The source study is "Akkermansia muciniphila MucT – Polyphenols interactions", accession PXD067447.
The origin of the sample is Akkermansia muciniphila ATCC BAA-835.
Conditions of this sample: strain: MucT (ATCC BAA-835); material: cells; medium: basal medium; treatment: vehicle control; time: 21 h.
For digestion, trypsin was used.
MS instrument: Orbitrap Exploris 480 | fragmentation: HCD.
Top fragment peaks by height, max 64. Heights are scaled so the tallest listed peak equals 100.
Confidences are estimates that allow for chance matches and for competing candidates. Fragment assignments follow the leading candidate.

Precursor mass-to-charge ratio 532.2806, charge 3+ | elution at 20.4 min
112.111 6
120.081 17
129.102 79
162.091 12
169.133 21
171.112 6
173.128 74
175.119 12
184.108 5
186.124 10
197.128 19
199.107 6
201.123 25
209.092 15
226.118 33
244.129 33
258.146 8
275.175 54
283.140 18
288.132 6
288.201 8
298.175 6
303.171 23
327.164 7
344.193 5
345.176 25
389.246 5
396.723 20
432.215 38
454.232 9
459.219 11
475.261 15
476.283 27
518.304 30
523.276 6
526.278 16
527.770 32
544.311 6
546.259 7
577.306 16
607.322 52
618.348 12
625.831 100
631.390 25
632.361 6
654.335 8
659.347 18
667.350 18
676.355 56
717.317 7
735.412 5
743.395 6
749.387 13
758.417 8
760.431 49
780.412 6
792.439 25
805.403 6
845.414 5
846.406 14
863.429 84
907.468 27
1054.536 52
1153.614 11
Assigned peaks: 175.119 y1, 288.201 y2, 389.246 y3, 476.283 y4, 607.322 y5, 735.412 y6, 792.439 y7, 396.723 y7²⁺, 907.468 y8, 454.232 y8²⁺, 1054.536 y9, 527.770 y9²⁺, 577.306 y10²⁺, 625.831 y11²⁺, 676.355 y12²⁺, 244.129 b2, 345.176 b3, 186.124 y3-H2O²⁺, 667.350 y12-H2O²⁺, 226.118 b2-H2O, 327.164 b3-H2O, 526.278 precursor-H2O³⁺, 169.133 internal PV-CO, 171.112 internal TP-CO, 197.128 internal PV, 199.107 internal TP, 298.175 internal TPV, 120.081 Imm-F
Call: DKTPVFDGKMSTLR
Est. probability: 99%
Molecular formula: C69H115N19O22S; Theoretical neutral mass: 1593.8185 Da; Error: +0.9 ppm; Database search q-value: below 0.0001